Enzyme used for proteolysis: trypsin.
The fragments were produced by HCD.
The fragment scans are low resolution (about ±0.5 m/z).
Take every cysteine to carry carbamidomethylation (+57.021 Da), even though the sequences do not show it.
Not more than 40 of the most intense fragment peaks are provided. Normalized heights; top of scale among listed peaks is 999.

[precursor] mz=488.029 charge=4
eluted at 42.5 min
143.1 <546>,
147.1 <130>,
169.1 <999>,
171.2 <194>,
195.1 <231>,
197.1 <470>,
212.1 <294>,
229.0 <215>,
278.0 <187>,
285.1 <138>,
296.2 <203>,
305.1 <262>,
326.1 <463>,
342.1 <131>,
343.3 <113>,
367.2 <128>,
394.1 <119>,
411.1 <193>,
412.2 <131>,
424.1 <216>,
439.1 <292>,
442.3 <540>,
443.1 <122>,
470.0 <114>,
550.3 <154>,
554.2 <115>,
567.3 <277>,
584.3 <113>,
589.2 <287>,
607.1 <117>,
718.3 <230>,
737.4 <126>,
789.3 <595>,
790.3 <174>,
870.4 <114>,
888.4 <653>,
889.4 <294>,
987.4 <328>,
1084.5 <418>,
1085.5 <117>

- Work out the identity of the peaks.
  a2: 143.1
y1: 147.1
b2: 171.2
y3: 305.1
y4: 442.3
y4+i: 443.1
y5: 589.2
y11^2: 607.1
y6: 718.3
b7: 737.4
y7: 789.3
y7+i: 790.3
y8-18: 870.4
y8: 888.4
y8+i: 889.4
y9: 987.4
y10: 1084.5
y10+i: 1085.5

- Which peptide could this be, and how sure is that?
  GLKPNNLKPVVAEFHGTK (high)

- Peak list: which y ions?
  y1, y3, y4, y5, y6, y7, y8, y9, y10 and y11.

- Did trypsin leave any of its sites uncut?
  No, none.

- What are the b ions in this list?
  b2 and b7.